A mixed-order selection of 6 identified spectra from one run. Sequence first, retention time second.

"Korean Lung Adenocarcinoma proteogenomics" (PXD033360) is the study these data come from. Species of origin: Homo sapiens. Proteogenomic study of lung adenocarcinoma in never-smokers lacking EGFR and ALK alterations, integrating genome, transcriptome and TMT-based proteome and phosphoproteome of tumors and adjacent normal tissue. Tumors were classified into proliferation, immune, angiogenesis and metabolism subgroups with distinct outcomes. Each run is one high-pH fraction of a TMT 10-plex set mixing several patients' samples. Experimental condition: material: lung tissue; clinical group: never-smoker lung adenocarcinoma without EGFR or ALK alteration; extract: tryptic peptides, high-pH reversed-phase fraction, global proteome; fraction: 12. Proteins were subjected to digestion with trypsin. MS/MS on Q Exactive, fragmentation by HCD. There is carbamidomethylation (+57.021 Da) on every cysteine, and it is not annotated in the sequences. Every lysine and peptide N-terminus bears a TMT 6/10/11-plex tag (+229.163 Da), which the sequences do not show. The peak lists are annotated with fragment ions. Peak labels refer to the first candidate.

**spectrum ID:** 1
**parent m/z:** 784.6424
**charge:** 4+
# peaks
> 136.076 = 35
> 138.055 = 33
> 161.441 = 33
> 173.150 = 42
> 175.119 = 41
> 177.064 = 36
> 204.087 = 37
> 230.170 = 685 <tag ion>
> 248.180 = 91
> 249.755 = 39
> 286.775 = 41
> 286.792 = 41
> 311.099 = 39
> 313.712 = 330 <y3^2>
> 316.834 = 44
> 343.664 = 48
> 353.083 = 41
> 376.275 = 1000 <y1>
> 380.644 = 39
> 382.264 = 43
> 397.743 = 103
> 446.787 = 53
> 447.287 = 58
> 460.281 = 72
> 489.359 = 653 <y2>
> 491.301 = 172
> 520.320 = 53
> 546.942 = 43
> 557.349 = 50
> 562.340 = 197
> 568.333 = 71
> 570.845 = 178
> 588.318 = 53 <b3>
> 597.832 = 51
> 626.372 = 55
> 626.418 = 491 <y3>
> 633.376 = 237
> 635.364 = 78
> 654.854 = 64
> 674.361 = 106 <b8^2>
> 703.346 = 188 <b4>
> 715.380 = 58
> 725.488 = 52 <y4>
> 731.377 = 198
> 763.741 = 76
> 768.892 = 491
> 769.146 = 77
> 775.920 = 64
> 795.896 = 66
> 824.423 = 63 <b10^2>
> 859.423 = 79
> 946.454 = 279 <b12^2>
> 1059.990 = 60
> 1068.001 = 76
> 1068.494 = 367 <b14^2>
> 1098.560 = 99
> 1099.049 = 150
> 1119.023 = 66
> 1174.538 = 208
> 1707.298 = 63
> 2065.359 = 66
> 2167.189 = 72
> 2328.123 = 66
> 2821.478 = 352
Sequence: TEQDETGKWNEDEDQM[Oxidation]VHLK
Match probability: 0.99
RT (min): 122.5

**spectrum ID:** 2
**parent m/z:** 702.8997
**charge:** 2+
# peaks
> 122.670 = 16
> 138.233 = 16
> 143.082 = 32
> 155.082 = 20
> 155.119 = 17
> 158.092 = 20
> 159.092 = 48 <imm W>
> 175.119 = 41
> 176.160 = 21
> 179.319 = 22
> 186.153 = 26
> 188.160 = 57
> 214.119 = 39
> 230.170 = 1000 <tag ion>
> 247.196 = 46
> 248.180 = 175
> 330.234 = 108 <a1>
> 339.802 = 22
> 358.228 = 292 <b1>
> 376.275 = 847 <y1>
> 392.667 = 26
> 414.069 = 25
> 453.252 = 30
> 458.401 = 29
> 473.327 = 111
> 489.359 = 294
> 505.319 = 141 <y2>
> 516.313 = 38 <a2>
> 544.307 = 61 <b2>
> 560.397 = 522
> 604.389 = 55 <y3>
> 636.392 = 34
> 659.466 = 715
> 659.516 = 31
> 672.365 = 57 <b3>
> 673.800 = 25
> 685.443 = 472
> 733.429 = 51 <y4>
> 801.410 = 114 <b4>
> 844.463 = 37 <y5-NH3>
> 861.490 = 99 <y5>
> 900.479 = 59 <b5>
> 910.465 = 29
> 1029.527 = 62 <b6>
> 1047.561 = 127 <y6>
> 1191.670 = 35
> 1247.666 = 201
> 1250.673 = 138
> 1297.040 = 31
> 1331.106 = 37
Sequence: QWQEVEK
Match probability: 0.99
RT (min): 121.7

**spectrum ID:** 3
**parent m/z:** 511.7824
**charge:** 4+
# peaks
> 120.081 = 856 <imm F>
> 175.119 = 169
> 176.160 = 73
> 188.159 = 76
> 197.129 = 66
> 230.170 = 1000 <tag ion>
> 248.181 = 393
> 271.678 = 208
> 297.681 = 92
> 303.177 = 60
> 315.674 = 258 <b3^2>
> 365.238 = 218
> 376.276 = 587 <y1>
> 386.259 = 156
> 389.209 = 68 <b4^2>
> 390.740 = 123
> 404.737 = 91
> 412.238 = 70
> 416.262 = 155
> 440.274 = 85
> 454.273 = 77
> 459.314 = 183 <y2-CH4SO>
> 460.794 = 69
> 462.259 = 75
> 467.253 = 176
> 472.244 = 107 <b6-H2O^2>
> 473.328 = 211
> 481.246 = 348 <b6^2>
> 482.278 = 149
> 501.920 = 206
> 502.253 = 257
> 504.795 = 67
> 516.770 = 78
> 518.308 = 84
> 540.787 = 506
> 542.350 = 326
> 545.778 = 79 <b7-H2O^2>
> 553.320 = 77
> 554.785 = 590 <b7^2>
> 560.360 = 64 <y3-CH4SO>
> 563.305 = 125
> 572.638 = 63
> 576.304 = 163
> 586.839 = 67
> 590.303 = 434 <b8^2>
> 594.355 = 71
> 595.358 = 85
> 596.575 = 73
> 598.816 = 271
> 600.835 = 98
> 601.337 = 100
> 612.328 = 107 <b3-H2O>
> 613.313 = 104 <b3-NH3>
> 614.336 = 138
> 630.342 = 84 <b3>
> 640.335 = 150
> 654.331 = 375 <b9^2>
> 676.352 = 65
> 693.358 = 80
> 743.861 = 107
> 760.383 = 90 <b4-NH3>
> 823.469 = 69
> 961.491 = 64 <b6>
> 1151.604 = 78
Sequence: ERDFPSFAQLTM[Oxidation]K
Match probability: 0.90
RT (min): 138.9

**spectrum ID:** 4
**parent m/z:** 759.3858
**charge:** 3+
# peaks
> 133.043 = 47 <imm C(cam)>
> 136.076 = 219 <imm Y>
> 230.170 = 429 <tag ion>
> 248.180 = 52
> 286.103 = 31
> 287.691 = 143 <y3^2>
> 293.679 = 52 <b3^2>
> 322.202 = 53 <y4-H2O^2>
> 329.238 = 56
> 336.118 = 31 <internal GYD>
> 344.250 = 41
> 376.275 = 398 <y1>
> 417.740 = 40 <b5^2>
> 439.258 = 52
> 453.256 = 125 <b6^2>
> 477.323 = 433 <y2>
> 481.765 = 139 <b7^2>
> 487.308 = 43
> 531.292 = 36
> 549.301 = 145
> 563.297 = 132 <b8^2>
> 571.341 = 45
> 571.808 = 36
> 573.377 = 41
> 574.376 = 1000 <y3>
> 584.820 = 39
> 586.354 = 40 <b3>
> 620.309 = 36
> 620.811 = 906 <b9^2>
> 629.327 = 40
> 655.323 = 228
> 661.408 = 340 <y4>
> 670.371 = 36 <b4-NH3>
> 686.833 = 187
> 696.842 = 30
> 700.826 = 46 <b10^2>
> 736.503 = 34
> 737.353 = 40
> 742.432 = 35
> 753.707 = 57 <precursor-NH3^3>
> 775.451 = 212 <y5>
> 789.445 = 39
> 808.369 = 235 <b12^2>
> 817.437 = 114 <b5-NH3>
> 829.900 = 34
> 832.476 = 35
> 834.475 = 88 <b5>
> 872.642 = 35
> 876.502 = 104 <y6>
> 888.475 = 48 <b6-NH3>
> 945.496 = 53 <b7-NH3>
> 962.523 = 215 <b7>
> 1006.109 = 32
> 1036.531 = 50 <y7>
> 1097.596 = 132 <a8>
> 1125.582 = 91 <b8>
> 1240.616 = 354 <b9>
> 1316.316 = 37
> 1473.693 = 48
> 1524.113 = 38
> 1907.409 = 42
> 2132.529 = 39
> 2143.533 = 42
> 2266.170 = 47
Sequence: RAETFAGYDCTNSPTK
Match probability: 0.99
RT (min): 109.3

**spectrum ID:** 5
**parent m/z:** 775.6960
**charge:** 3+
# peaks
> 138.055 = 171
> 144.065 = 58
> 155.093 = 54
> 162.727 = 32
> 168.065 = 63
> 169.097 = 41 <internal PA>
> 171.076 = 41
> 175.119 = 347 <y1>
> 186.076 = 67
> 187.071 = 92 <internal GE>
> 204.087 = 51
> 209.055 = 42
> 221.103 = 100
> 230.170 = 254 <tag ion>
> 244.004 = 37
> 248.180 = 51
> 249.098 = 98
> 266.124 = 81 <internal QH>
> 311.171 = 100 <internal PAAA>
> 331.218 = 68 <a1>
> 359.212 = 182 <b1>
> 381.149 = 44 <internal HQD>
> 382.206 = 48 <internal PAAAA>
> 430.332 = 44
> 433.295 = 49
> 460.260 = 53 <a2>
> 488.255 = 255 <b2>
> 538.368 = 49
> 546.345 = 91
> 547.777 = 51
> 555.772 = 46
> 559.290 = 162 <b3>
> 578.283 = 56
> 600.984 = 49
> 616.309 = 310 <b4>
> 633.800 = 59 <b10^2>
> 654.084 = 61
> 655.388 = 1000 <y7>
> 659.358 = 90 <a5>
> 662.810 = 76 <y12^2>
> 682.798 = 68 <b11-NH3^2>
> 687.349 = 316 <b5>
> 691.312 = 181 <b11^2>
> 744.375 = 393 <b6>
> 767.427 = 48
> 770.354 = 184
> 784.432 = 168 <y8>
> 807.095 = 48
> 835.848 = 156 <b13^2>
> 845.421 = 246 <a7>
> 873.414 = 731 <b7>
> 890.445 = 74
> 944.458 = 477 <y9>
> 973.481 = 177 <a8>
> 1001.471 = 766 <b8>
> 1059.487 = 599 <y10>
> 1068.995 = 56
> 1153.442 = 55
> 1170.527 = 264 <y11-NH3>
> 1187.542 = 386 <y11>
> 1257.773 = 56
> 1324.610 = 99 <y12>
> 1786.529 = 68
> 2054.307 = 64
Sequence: EEAGAGEQHQDCEPAAAAVR
Match probability: 0.99
RT (min): 87.2

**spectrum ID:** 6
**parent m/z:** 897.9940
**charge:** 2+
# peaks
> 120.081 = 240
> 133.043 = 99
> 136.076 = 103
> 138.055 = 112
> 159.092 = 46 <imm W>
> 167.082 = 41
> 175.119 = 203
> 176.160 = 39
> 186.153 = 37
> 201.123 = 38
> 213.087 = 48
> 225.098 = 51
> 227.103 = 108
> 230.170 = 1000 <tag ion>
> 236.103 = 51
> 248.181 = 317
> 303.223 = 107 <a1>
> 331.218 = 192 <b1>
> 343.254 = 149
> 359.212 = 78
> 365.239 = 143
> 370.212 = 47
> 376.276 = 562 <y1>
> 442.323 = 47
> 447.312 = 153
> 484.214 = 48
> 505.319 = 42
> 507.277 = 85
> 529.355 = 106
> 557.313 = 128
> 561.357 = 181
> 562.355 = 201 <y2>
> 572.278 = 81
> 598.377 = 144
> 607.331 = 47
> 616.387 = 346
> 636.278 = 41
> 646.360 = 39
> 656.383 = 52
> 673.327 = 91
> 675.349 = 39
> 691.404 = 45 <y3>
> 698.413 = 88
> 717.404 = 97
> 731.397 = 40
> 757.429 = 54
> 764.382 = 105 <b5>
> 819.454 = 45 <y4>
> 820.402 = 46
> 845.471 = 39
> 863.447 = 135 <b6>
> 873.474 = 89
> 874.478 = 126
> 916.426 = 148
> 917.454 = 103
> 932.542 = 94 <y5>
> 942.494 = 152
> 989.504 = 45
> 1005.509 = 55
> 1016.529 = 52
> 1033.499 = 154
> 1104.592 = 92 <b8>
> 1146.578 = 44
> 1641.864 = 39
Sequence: TSMQSVLQEWK
Match probability: 0.99
RT (min): 161.7